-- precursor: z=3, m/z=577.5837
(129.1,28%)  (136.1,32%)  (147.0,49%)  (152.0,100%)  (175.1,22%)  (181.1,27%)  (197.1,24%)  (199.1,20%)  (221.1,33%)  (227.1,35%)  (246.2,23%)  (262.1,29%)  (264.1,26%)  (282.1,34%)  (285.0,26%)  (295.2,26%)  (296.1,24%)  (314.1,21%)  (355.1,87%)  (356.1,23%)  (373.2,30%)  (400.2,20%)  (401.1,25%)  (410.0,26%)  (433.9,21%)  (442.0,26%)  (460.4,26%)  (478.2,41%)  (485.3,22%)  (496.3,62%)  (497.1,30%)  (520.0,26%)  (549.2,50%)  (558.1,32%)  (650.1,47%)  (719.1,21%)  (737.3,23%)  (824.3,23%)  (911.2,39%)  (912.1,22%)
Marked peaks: y1 = 147.0, y2 = 262.1, y5 = 549.2, y6 = 650.1, y7 = 737.3, y8 = 824.3, y9 = 911.2, y1-H2O = 129.1, b2-H2O = 197.1, b5-H3PO4 = 496.3, y9 M+1 = 912.1
Ranking:
1. LTPTT[Phospho]PESSSTGTEDK (prob. 45%)
2. LT[Phospho]PTTPESSSTGTEDK (prob. 40%)
3. LTPT[Phospho]TPESSSTGTEDK (prob. 10%)
Protein: Sequestosome-1 (Sqstm1, Q64337)

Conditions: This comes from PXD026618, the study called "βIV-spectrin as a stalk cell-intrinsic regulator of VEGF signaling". Sample: Mus musculus. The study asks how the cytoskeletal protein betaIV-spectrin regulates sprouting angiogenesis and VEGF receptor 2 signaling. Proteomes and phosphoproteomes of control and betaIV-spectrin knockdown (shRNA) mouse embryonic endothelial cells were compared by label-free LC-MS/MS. Sample details: material: endothelial cells; extract: phosphopeptide enrichment, Fe-NTA. MS instrument: Orbitrap Fusion Lumos. Fragments were measured at unit resolution, so match them within 0.5 m/z.